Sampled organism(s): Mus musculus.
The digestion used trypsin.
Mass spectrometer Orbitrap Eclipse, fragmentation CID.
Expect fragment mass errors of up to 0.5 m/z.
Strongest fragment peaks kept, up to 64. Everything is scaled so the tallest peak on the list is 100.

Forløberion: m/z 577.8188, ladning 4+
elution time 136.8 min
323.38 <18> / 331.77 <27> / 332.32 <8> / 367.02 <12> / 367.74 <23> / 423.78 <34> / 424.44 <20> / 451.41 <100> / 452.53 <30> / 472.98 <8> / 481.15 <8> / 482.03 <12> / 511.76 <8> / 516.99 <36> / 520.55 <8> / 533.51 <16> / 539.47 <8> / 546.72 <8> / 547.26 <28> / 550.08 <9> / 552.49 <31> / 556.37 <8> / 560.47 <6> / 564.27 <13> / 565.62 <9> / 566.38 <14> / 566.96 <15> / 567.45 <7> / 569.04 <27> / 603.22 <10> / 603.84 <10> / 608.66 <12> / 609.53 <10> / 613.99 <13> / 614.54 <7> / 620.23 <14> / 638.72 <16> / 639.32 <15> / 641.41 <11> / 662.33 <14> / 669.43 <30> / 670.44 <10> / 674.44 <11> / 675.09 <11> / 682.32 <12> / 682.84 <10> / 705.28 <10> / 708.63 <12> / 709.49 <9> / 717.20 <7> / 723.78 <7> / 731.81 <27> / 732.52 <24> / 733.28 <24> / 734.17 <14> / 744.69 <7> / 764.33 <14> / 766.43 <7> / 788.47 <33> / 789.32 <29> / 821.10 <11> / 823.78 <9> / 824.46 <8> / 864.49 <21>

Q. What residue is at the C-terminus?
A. K, lysine.

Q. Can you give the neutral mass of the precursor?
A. The calculation (m/z − 1.00728) × 4 returns 2307.246 Da.

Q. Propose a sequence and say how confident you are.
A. (tmtpro)-NNEALDAALFYLSMK(tmtpro) - 99%

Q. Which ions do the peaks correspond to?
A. 451.41: y1, 516.99: b7(2+), 423.78: b5(2+), 788.47: y11(2+), 552.49: b8(2+), 669.43: y3, 452.53: y1 isotope, 662.33: b3, 682.32: b10(2+), 674.44: y9(2+), 670.44: y3 isotope